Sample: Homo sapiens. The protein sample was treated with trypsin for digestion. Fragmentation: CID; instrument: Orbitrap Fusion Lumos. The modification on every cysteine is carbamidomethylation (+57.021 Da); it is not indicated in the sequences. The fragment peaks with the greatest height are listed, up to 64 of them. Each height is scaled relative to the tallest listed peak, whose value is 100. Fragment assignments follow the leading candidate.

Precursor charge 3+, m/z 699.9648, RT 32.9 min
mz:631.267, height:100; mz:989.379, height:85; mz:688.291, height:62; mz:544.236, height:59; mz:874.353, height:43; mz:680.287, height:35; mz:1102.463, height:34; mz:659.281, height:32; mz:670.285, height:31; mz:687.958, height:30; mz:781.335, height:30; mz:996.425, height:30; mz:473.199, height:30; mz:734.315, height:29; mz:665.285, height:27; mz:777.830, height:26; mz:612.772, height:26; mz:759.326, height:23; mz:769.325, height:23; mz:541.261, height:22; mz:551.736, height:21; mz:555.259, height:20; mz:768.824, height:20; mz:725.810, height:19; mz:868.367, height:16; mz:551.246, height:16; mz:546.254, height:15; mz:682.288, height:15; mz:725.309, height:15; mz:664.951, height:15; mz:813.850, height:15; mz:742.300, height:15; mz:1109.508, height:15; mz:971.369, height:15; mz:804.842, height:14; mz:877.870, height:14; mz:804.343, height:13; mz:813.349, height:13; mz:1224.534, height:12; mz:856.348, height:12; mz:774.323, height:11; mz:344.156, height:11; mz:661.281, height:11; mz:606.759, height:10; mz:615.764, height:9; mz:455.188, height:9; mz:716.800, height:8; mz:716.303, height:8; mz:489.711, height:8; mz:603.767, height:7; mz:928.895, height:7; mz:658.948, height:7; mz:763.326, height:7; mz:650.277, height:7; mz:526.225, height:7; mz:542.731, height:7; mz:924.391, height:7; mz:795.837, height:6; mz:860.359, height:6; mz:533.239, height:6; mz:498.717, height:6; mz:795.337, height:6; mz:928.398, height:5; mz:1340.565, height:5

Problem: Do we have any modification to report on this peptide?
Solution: Nope.

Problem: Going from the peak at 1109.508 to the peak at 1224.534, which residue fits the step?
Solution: The separation is 115.026, consistent with aspartate (D) at residue mass 115.027.

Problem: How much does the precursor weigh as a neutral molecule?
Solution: Evaluating 3 × (m/z − 1.00728) gives 2096.873 Da.

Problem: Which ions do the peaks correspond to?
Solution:
* 344.16 = y3
* 473.20 = y4
* 544.24 = y5
* 631.27 = y6
* 759.33 = y7
* 874.35 = y8
* 989.38 = y9
* 1102.46 = y10
* 551.74 = y10 2+
* 615.76 = y11 2+
* 659.28 = y12 2+
* 774.32 = y14 2+
* 551.25 = b5
* 680.29 = b6
* 781.34 = b7
* 868.37 = b8
* 996.43 = b9
* 498.72 = b9 2+
* 1109.51 = b10
* 555.26 = b10 2+
* 1224.53 = b11
* 612.77 = b11 2+
* 670.29 = b12 2+
* 734.32 = b13 2+
* 777.83 = b14 2+
* 813.35 = b15 2+
* 877.87 = b16 2+
* 928.40 = b17 2+
* 455.19 = y4-H2O
* 526.23 = y5-H2O
* 742.30 = y7-NH3
* 856.35 = y8-H2O
* 971.37 = y9-H2O
* 542.73 = y10-H2O 2+
* 606.76 = y11-H2O 2+
* 650.28 = y12-H2O 2+
* 533.24 = b5-H2O
* 763.33 = b7-H2O
* 489.71 = b9-H2O 2+
* 546.25 = b10-H2O 2+
* 603.77 = b11-H2O 2+
* 661.28 = b12-H2O 2+
* 725.31 = b13-H2O 2+
* 768.82 = b14-H2O 2+
* 804.34 = b15-H2O 2+
* 804.84 = b15-NH3 2+
* 725.81 = b13-H2O 2+ M+1
* 769.33 = b14-H2O 2+ M+1
* 813.85 = b15 2+ M+1
* 928.90 = b17 2+ M+1

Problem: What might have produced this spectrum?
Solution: GKDSYETSQLDDQSAETHS
Reliability: confident

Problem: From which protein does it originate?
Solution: Osteopontin (SPP1, P10451), residues 221 to 239.

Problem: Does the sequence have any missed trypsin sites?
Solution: 1, located after K2.

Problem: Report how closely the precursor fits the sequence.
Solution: The error is -2.1 ppm relative to the theoretical m/z of 699.9663.